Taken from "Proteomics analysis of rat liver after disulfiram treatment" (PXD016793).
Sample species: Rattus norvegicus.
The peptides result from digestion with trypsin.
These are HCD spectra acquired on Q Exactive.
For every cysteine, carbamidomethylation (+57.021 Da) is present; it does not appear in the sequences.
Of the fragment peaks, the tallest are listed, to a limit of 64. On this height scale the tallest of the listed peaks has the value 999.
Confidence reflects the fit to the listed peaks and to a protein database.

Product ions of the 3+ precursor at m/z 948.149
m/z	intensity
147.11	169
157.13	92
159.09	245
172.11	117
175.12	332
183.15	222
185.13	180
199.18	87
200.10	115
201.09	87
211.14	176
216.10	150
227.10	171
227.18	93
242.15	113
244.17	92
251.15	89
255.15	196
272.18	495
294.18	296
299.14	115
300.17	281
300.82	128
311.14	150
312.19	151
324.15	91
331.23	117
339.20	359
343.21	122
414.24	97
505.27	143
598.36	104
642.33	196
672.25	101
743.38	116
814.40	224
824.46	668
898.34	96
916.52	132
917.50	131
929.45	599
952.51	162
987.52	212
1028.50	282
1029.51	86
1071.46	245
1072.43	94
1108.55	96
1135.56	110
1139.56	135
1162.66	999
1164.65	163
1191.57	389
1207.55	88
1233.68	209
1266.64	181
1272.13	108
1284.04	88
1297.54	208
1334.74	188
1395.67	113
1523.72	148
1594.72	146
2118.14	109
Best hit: WLAEQTGVHIIAGAGFYVDATHSAATR (90%)
Modified residues: none
Calculated monoisotopic mass: 2841.4198 Da
Explained intensity: 33%
Bond coverage: 11 of 26
Taxon: Rattus norvegicus
Measured neutral mass: 2841.425 Da
Fragment ions: y(9) 929.45, a(2) 272.18, y(11) 1191.57, y(1) 175.12, y(10) 1028.50, b(2) 300.17, immonium W 159.09, y(8) 814.40, y(6) 642.33, y(15) 1523.72, y(5) 505.27, a(3) 343.21, y(7) 743.38, int AGA 200.10, y(13) 1395.67, int IAG 242.15, y(25) 2+ 1272.13